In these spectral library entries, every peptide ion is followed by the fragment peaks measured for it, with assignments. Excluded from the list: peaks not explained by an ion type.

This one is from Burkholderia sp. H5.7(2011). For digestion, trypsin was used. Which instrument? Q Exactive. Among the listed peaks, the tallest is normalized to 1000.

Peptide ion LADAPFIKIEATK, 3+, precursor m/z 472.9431
120.081:232 "immonium F"
129.103:412 "y1-H2O"
130.087:129 "y1-NH3"
141.102:110 "int(AP-CO)"
147.113:212 "y1"
157.134:610 "a2"
159.077:188 "int(AD-CO)"
169.097:124 "int(AP)"
185.129:255 "b2"
187.071:224 "int(AD)"
217.134:249 "int(PF-CO)"
245.129:299 "int(PF)"
248.161:112 "y2"
319.198:115 "y3"
358.213:94 "int(PFI)"
448.240:112 "y4"
475.291:94 "y8 2+"
523.817:1000 "y9 2+"
559.335:272 "y10 2+"
561.325:217 "y5"
616.849:169 "y11 2+"
652.367:174 "y12 2+"
689.419:336 "y6"
802.505:335 "y7"
949.575:253 "y8"
1046.626:227 "y9"
P(correct): 99%

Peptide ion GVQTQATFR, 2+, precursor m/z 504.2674
72.081:371 "immonium V"
74.061:46 "immonium T"
84.045:224 "immonium Q-NH3"
101.071:467 "immonium Q"
120.081:92 "immonium F"
129.102:1000 "a2"
129.113:44 "immonium R"
157.097:236 "b2"
175.119:295 "y1"
285.155:101 "b3"
322.189:129 "y2"
417.217:442 "y7-H2O 2+"
423.235:214 "y3"
494.272:314 "y4"
605.306:41 "y5-NH3"
622.331:299 "y5"
723.377:574 "y6"
833.421:44 "b8"
834.407:117 "y7-NH3"
851.436:303 "y7"
P(correct): 99%